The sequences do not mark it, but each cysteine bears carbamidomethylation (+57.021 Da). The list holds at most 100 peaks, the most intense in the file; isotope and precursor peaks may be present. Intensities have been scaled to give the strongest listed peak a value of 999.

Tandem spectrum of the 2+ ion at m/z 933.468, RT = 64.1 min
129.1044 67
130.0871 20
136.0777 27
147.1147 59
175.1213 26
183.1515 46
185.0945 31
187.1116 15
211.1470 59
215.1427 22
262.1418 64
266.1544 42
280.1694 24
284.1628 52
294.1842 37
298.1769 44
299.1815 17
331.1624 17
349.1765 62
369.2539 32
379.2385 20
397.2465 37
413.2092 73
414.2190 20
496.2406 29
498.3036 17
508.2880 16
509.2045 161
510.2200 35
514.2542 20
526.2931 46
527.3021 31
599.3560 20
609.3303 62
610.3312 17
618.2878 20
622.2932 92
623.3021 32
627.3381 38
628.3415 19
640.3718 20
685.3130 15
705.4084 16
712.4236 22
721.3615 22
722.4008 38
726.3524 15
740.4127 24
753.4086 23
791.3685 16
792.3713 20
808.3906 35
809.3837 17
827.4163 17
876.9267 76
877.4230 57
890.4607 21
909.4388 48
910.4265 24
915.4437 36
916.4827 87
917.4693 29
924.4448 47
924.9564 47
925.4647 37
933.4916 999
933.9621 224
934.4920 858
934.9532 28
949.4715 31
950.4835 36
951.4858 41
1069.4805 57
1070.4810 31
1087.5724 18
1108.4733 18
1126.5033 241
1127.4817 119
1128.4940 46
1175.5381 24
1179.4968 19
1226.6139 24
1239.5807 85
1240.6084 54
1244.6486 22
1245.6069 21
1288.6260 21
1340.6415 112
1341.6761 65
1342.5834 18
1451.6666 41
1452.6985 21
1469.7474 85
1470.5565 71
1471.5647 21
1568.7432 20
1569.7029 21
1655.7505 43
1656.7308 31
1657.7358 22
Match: LPSVETLGCTSVICSDK
Estimated confidence: confident, 99%
Modifications: only the fixed ones
Matched intensity: 39%
Specificity: one end was not made by the enzyme
Order not shown by the fragments: none
Ions assigned: 129.1044: y1-H2O | 130.0871: y1-NH3 | 147.1147: y1 | 183.1515: a2 | 185.0945: int. PS | 211.1470: b2 | 215.1427: int. TL | 262.1418: y2 | 266.1544: int. PSV-H2O | 280.1694: b3-H2O | 284.1628: int. PSV | 298.1769: b3 | 299.1815: b3 isotope | 331.1624: y3-H2O | 349.1765: y3 | 369.2539: a4 | 379.2385: b4-H2O | 397.2465: b4 | 413.2092: int. PSVE | 508.2880: b5-H2O | 509.2045: y4 | 514.2542: int. PSVET | 526.2931: b5 | 609.3303: b6-H2O | 610.3312: b6-H2O isotope | 622.2932: y5 | 623.3021: y5 isotope | 627.3381: b6 | 628.3415: b6 isotope | 721.3615: y6 | 722.4008: b7-H2O | 740.4127: b7 | 791.3685: y7-NH3 | 808.3906: y7 | 876.9267: y16++ | 877.4230: y16++ isotope | 909.4388: y8 | 924.4448: parent-H2O++ | 1069.4805: y9 | 1070.4810: y9 isotope | 1108.4733: y10-H2O | 1126.5033: y10 | 1226.6139: b12-H2O | 1239.5807: y11 | 1244.6486: b12 | 1340.6415: y12 | 1451.6666: y13-H2O | 1568.7432: y14 | 1655.7505: y15

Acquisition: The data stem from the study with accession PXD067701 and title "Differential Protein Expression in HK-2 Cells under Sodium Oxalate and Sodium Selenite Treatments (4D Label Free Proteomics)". Organism of origin: Homo sapiens. Proteins were subjected to digestion with trypsin. Data were collected with HCD fragmentation on Q Exactive.